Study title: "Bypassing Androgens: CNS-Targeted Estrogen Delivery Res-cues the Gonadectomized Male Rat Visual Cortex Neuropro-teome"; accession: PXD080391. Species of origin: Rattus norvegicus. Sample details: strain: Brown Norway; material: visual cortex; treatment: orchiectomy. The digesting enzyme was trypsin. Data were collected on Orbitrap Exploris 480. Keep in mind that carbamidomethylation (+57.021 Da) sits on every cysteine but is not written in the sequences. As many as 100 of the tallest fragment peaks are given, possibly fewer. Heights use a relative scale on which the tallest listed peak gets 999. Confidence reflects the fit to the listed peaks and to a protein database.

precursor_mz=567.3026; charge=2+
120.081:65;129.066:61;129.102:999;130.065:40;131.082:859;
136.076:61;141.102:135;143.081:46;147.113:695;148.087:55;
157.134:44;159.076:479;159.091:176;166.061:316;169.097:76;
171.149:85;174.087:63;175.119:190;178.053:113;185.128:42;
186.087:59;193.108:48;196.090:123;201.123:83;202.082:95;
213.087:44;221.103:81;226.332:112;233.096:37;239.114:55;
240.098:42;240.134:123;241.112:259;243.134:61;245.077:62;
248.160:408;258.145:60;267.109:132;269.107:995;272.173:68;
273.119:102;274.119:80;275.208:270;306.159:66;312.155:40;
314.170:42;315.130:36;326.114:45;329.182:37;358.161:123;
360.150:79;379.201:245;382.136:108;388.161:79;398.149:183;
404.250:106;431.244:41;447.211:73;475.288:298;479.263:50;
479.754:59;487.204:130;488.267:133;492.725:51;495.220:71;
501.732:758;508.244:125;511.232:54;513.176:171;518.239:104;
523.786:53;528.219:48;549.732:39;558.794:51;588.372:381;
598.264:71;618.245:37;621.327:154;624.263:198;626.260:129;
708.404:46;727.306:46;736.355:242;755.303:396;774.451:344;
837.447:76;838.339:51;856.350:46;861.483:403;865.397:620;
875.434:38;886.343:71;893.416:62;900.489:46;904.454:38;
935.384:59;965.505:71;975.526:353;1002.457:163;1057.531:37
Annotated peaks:
m/z 129.102: y1-H2O
m/z 131.082: a2
m/z 147.113: y1
m/z 159.076: b2
m/z 861.483: y7
m/z 588.372: y5
m/z 975.526: y8
m/z 774.451: y6
m/z 475.288: y4
m/z 275.208: y2
m/z 159.091: immonium W
m/z 488.267: y8²⁺
m/z 404.250: y3
m/z 273.119: b3
m/z 360.150: b4
m/z 388.161: NSW internal
m/z 479.754: y8-NH3²⁺
m/z 523.786: y9²⁺
m/z 558.794: prec-NH3²⁺
m/z 479.263: y8-H2O²⁺
m/z 528.219: b5-H2O
m/z 314.170: LAE internal
m/z 431.244: y7²⁺
m/z 329.182: AEK internal
Call: SANSWLAEKK
Match confidence: high, 99%
Other candidates: none
PTMs: none
Monoisotopic mass: 1132.5877 Da
Precursor error: +2.6 ppm
Share of listed intensity explained: 39%
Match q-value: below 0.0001
Neutral mass: 1132.591 Da
Probably co-isolated: MHEDIEMTK (2+), giving y2 248.160, b2 269.107, y3 379.201, b3 398.149, y4 508.244, b4 513.176, y5 621.327, b5 626.260, y6 736.355, b6 755.303, y7 865.397, b7 886.343, y8 1002.457